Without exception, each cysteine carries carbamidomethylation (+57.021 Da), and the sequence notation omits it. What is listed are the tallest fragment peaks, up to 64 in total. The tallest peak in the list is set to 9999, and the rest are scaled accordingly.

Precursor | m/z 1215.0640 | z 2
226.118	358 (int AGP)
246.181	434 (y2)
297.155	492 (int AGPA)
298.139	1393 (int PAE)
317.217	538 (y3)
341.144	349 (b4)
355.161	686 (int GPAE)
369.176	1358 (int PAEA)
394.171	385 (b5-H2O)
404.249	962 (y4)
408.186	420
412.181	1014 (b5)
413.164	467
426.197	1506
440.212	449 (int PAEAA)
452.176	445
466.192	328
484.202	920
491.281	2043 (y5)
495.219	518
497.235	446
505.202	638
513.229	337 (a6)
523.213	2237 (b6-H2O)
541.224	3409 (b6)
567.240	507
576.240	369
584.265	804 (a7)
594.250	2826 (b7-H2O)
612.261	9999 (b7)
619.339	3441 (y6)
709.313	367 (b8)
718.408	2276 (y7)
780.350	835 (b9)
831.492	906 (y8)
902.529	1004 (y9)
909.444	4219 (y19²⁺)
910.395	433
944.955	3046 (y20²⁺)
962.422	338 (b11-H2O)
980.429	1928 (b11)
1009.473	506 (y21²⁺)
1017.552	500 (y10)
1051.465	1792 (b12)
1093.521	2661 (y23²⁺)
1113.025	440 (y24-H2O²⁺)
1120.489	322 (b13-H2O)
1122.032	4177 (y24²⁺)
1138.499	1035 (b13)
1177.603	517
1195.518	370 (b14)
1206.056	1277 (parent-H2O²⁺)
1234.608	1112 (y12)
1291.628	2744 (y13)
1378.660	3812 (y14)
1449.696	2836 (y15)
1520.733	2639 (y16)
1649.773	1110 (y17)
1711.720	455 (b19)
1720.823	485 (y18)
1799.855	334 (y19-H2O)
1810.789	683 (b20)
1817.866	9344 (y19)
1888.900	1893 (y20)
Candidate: DAGPAEAPAEAASGGCDALVQSSAVK, probability 0.99
PTMs: only the fixed ones
Calculated monoisotopic mass: 2428.1176 Da
Error: -1.7 ppm
Matched intensity: 92%
Backbone bonds with an ion: 22 of 25

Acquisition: Recorded for this sample: run type: standard. Fragmentation was done with HCD. The sample consists of synthetic peptides.